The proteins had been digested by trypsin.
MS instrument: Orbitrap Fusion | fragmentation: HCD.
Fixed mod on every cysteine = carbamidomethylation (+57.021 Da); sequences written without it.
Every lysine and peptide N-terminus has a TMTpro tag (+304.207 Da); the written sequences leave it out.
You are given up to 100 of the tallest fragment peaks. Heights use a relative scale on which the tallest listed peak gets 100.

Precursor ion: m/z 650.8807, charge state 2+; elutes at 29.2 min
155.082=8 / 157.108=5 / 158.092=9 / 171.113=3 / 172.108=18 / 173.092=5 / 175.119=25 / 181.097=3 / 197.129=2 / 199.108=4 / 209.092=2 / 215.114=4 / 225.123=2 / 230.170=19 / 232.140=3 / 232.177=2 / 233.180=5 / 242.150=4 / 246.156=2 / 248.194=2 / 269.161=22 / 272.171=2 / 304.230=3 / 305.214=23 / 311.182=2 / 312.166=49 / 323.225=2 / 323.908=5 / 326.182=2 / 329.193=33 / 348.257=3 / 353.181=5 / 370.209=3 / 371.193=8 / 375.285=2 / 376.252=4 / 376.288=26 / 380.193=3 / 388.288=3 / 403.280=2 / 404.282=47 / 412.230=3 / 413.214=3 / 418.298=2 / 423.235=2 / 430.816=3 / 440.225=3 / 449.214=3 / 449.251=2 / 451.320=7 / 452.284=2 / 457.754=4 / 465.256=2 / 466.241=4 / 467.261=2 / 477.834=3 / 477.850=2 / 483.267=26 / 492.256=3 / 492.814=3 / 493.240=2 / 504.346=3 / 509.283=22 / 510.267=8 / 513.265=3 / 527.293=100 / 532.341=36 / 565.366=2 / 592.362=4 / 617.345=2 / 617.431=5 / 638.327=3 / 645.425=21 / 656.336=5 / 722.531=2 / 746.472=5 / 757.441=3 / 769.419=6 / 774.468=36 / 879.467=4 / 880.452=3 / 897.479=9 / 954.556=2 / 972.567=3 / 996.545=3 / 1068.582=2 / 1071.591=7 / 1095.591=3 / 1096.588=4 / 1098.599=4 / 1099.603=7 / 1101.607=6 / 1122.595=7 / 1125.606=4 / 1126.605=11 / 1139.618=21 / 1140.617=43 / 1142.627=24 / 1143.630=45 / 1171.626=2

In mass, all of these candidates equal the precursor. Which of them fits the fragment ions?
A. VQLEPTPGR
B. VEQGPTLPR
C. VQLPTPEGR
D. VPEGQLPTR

Option: A; peptide: VQLEPTPGR.

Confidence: high
Peak labels: PG internal (155.08) | y(1)-H2O (157.11) | y(1)-NH3 (158.09) | PT-CO internal (171.11) | y(1) (175.12) | PT-H2O internal (181.10) | PT internal (199.11) | y(2)-NH3 (215.11) | y(2) (232.14) | QL internal (242.15) | cleaved tag (305.21) | y(3)-H2O (311.18) | y(3)-NH3 (312.17) | y(3) (329.19) | PTPG internal (353.18) | QLE internal (371.19) | a(1) (376.29) | b(1) (404.28) | y(4)-H2O (412.23) | y(4)-NH3 (413.21) | a(2) (504.35) | y(5)-H2O (509.28) | y(5)-NH3 (510.27) | y(5) (527.29) | b(2) (532.34) | a(3) (617.43) | y(6)-H2O (638.33) | b(3) (645.43) | y(6) (656.34) | a(4) (746.47) | b(4)-NH3 (757.44) | y(7) (769.42) | b(4) (774.47) | y(8)-H2O (879.47) | y(8)-NH3 (880.45) | y(8) (897.48) | b(6)-H2O (954.56) | b(6) (972.57)